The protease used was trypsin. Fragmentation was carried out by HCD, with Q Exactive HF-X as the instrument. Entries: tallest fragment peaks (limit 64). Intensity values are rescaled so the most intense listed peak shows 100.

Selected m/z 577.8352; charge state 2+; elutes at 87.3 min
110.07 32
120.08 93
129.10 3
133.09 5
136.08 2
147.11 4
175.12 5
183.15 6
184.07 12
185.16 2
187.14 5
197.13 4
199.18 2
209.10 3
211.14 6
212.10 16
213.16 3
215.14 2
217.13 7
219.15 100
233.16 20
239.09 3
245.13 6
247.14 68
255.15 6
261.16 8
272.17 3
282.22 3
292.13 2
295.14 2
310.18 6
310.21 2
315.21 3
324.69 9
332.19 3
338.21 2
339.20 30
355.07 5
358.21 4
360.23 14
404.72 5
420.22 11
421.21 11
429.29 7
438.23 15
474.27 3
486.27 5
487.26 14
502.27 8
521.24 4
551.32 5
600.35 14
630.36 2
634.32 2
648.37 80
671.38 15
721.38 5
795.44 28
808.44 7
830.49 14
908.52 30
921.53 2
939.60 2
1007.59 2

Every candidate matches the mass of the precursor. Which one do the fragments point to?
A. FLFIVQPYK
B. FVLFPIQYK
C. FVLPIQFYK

FVLFPIQYK, candidate B. The counts of b and y ions that match are 4 for A, 11 for B and 7 for C.

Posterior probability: 99%
Identified fragments:
ion	m/z
F immonium	120.08
y1-H2O	129.10
Y immonium	136.08
y1	147.11
PI-CO internal	183.15
VL-CO internal	185.16
PI internal	211.14
VL internal	213.16
FP-CO internal	217.13
a2	219.15
LF-CO internal	233.16
FP internal	245.13
b2	247.14
LF internal	261.16
QY internal	292.13
y2	310.18
y5^2	324.69
PIQ internal	339.20
LFP internal	358.21
b3	360.23
y3-H2O	420.22
y3-NH3	421.21
y3	438.23
FPIQ internal	486.27
PIQY internal	502.27
y4	551.32
y5	648.37
y6	795.44
y7	908.52
y8	1007.59